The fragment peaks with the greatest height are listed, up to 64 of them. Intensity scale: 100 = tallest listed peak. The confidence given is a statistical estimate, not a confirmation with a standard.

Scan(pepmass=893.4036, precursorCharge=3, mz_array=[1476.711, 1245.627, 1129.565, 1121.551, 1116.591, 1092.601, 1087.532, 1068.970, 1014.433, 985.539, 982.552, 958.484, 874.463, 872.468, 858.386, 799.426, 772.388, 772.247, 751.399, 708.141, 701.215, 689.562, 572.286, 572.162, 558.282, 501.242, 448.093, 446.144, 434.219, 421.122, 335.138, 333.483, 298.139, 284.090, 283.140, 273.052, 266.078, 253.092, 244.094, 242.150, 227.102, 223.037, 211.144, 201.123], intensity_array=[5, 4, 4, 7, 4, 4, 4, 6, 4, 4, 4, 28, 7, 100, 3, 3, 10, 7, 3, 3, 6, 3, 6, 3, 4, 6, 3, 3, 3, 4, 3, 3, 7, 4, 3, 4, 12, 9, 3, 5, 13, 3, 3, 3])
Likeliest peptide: C(+39.99)ESDPEAFIGIAC(+57.02)EMIPLEVVC(+57.02)R, probability 40%
Observed mass: 2677.189 Da
Annotation:
- 872.468: y7
- 227.102: internal PE
- 298.139: internal PEA
- 772.247: b7
- 701.215: b6
- 242.150: internal GIA
- 1476.711: y12
- 273.052: b2
- 1116.591: y9
- 985.539: y8
- 421.122: internal C(+57.02)EM
- 1245.627: y10
- 572.162: b5
- 211.144: internal IP
- 434.219: y3

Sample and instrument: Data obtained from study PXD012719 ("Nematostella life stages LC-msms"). Sample organism: Nematostella vectensis. Digestion of the proteins employed trypsin. The measurements were made on Q Exactive. Multiply charged fragments may be listed at their singly charged m/z, since the data were charge-deconvoluted.